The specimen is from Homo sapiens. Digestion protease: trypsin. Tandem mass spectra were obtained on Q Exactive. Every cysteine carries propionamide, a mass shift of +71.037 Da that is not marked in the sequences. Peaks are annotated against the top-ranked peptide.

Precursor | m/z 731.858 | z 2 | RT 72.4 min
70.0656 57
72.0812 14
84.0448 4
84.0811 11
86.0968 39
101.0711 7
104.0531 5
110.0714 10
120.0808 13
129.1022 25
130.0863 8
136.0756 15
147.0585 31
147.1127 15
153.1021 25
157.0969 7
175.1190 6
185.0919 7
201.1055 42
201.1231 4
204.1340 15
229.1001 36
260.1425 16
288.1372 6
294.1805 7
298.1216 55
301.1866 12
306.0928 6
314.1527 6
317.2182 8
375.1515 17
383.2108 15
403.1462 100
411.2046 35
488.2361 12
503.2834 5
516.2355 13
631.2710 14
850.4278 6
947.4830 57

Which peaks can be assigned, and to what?
70.0656 (imm P), 84.0811 (imm K-NH3), 86.0968 (imm L/I), 104.0531 (imm M), 129.1022 (y1-H2O), 130.0863 (y1-NH3), 136.0756 (imm Y), 147.1127 (y1), 157.0969 (internal-PS-CO), 185.0919 (internal-PS), 201.1055 (a2), 204.1340 (y2), 229.1001 (b2), 260.1425 (internal-CI-CO), 288.1372 (internal-CI), 306.0928 (internal-MC), 317.2182 (y3), 375.1515 (a3), 403.1462 (b3), 488.2361 (a4), 503.2834 (y5), 516.2355 (b4), 631.2710 (internal-PPSYAD), 850.4278 (y8), 947.4830 (y9)

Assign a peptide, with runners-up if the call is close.
PMCIPPSYADLGK
Posterior probability: 99%

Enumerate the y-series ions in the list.
y1, y2, y3, y5, y8 and y9.

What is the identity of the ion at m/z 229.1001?
The peak at m/z 229.1001 belongs to b2, i.e. the first 2 residues (PM), charge 1+.

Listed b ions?
b2, b3 and b4.

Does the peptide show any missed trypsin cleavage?
No missed cleavages.